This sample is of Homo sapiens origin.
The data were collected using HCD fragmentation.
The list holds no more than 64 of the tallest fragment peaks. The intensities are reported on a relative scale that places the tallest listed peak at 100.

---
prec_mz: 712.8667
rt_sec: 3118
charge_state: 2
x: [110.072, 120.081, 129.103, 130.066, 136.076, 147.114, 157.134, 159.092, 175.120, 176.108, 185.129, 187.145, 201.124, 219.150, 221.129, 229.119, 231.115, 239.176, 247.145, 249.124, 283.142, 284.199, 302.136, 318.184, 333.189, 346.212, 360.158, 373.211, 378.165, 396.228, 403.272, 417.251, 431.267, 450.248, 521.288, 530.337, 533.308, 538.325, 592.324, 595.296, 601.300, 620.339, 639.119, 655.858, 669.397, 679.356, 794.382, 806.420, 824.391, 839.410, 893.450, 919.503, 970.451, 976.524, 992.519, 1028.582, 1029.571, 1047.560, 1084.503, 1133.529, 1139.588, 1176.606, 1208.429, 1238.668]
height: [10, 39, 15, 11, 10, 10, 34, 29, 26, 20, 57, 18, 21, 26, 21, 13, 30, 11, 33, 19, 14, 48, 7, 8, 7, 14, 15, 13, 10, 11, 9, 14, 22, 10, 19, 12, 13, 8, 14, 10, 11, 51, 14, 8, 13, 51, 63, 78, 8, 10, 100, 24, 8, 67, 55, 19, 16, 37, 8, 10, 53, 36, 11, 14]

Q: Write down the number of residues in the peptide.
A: A total of 13 residues.

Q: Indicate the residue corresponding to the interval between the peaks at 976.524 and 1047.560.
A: The peaks are 71.036 apart, matching alanine (A) with residue mass 71.037.

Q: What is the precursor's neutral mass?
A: 1423.719 Da, which is the difference m/z − 1.00728 multiplied by 2.

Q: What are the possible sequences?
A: {"FTEAGLWSSLSAR": 0.99}

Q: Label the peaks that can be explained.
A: y(7) 806.420, y(9) 976.524, y(6) 620.339, Imm-F 120.081, y(10) 1047.560, y(11) 1176.606, b(2)-H2O 231.115, Imm-W 159.092, y(1) 175.120, y(8) 919.503, a(2) 221.129, b(2) 249.124, b(3)-H2O 360.158, y(5) 533.308, b(6)-H2O 601.300, b(3) 378.165, y(3) 333.189, internal-TEA 302.136

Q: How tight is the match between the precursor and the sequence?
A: The mass error is +6.5 ppm, as the calculated m/z is 712.8621.

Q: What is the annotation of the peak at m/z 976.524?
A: At m/z 976.524 the ion is y(9), which denotes the last 9 residues (GLWSSLSAR), charge 1+.

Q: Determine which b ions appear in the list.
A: b2 and b3.